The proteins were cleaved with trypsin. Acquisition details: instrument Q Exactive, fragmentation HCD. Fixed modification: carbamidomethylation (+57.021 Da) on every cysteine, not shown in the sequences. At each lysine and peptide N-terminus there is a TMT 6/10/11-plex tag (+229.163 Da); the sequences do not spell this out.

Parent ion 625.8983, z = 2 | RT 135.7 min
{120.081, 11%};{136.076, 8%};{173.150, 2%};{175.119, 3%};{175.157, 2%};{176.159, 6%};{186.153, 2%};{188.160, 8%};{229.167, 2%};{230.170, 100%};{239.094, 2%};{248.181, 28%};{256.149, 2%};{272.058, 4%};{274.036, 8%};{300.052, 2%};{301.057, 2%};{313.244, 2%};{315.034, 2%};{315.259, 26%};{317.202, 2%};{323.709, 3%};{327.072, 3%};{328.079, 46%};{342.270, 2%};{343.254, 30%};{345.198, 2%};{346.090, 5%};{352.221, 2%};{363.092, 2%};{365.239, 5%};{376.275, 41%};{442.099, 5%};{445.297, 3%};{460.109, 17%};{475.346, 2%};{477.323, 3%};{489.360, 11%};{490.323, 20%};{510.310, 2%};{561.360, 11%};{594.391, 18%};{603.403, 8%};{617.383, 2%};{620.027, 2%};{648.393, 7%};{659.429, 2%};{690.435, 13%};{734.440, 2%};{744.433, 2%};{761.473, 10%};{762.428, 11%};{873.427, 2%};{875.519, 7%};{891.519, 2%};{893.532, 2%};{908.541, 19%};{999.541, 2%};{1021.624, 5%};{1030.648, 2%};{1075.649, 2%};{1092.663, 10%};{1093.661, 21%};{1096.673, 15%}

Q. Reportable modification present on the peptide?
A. No, none to report.

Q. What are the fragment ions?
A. [(230.170, "cleaved tag"), (376.275, "y1"), (343.254, "b1"), (315.259, "a1"), (490.323, "b2"), (908.541, "y6"), (690.435, "y4"), (762.428, "b5"), (561.360, "b3"), (489.360, "y2"), (120.081, "imm. F"), (761.473, "y5"), (603.403, "y3"), (648.393, "b4"), (875.519, "b6"), (891.519, "y6-NH3"), (617.383, "parent-NH3(2+)"), (734.440, "a5")]

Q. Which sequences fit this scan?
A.
1. IFASNLK, 0.99

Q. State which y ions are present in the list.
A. y1, y2, y3, y4, y5 and y6.

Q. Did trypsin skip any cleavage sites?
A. Missed sites: 0.

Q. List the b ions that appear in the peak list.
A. b1, b2, b3, b4, b5 and b6.

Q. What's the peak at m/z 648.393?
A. Ion b4 is the peak at m/z 648.393: the first 4 residues (IFAS), charge 1+.